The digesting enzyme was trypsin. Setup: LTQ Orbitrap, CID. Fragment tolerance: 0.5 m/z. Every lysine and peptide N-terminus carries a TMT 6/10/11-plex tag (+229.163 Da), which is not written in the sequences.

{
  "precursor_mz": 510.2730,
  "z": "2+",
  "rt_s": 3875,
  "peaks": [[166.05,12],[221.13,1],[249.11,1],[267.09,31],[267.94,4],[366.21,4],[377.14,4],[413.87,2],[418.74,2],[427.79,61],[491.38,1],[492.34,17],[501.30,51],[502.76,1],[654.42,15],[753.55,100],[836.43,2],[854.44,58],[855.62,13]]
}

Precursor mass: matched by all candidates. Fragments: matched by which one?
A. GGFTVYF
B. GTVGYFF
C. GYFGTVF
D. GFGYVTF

D, i.e. GFGYVTF. Matched b and y ion counts: 4 for A, 2 for B, 4 for C and 7 for D.

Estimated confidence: confident
What each peak is:
mz,ion
166.05,y1+
249.11,y2-H2O+
267.09,y2+
366.21,y3+
491.38,b3+
501.30,parent-H2O++
654.42,b4+
753.55,b5+
836.43,b6-H2O+
854.44,b6+
855.62,b6+ 13C